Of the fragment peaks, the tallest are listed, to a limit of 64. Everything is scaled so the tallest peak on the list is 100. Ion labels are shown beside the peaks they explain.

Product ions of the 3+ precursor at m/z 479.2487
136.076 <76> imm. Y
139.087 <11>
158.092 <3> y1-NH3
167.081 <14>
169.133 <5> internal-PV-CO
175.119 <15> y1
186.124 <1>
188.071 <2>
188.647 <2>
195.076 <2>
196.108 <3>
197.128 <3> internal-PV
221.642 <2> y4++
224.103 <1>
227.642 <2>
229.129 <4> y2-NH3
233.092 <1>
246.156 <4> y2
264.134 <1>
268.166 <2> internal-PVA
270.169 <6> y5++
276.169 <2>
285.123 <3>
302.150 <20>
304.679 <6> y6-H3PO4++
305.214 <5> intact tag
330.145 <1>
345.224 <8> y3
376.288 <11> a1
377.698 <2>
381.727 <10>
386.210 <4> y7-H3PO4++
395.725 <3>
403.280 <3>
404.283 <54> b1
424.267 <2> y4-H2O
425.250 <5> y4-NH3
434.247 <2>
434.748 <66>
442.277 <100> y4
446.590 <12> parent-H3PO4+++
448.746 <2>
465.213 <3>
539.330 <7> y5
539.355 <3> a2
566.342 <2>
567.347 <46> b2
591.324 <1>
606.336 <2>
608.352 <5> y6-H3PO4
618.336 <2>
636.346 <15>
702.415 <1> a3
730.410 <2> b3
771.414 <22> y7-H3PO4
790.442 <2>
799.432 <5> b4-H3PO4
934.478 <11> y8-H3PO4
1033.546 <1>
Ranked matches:
* [TMTpro]-VYYS[Phospho]PPVAR - 99%
Modifications: a TMTpro tag on the N-terminus and phosphorylation on S4 | Precursor error: +0.7 ppm | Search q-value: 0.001 | Source protein: Microtubule cross-linking factor 2 (MTCL2, O94964)

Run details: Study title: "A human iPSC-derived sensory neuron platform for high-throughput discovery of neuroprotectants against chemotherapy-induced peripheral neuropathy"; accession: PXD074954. Sampled organism(s): Homo sapiens. Conditions of this sample: run type: fraction series; extract: Fe-NTA phosphopeptide enrichment; fraction: 10. Cleavage enzyme: trypsin. Note that the data were acquired on Orbitrap Ascend with HCD fragmentation.